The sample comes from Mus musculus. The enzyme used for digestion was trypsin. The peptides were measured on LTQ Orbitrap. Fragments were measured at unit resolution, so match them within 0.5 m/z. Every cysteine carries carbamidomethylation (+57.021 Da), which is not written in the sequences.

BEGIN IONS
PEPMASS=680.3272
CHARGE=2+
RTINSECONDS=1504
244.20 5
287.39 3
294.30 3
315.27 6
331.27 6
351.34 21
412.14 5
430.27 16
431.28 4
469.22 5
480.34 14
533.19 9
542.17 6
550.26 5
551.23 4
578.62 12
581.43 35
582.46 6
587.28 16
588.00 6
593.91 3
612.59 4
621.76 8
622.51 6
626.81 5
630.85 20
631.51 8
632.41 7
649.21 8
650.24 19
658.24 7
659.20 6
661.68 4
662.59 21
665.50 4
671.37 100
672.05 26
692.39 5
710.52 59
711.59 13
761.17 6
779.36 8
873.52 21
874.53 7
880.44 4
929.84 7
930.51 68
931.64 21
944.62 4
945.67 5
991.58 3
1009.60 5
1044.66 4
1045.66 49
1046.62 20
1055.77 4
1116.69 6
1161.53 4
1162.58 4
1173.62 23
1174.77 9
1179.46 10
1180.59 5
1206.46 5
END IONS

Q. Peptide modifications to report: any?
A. Yes. Reportable: a heavy SILAC label on R13.

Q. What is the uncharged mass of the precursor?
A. Evaluating 2 × (m/z − 1.00728) gives 1358.640 Da.

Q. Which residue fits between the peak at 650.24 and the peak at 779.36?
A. Here the gap is 129.12, a match for glutamate (E) with its residue mass of 129.04.

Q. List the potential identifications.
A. VSGADGYETEGIR(+6) [99%]

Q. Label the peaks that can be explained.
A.
671.37	precursor-18^2+
930.51	y8
710.52	y6
1045.66	y9
581.43	y5
1173.62	y11
931.64	y8 isotope
873.52	y7
351.34	y3
1046.62	y9 isotope
630.85	y12^2+
650.24	b7
587.28	y11^2+
430.27	b5
480.34	y4
711.59	y6 isotope
1179.46	b12
1174.77	y11 isotope
779.36	b8
874.53	y7 isotope
1116.69	y10
582.46	y5 isotope
315.27	b4
469.22	b6-18
1180.59	b12 isotope
244.20	b3
692.39	y6-18
1009.60	b10
1161.53	b12-18
880.44	b9
431.28	b5 isotope
1162.58	b12-18 isotope
294.30	y2
991.58	b10-18
287.39	a4

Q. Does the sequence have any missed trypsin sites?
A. There are none.

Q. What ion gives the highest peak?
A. m/z: 671.37 | Ion: precursor-18^2+ | Description: the whole peptide after loss of water

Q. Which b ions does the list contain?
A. b3, b4, b5, b7, b8, b9, b10 and b12.